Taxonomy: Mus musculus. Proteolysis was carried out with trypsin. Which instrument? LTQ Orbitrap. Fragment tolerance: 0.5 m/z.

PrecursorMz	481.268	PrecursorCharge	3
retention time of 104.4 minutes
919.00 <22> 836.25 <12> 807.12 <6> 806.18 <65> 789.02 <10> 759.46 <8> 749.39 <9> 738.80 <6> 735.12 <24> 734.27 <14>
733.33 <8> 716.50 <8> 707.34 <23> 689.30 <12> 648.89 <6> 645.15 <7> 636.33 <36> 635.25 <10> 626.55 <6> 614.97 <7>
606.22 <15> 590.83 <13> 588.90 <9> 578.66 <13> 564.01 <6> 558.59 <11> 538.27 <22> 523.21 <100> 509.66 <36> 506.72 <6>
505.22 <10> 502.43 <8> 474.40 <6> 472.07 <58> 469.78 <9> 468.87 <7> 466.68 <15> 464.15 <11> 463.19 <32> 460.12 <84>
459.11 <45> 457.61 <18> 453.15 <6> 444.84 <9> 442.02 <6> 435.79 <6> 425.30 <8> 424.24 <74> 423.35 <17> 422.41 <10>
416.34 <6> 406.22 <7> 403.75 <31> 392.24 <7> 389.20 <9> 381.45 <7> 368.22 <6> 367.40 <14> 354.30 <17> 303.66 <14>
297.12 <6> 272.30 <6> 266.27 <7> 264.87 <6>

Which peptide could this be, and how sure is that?
C[+57.0215]ANLFEALVGTLK[+6.0201] (prob. 0.99)

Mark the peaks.
523.21 → y5
460.12 → b8 2+
424.24 → y4
806.18 → b7
459.11 → b4
509.66 → b9 2+
636.33 → y6
403.75 → b7 2+
735.12 → b6
707.34 → y7
538.27 → b10 2+
354.30 → y7 2+
606.22 → b5
836.25 → y8
505.22 → y5-H2O
588.90 → b11 2+
425.30 → y4 isotope
406.22 → y4-H2O
266.27 → y2
807.12 → b7 isotope
442.02 → b4-NH3

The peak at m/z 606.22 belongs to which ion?
m/z 606.22, ion b5, the first 5 residues (CANLF), charge 1+.

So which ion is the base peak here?
The identity of the m/z 523.21 peak is y5: the last 5 residues (VGTLK), charge 1+.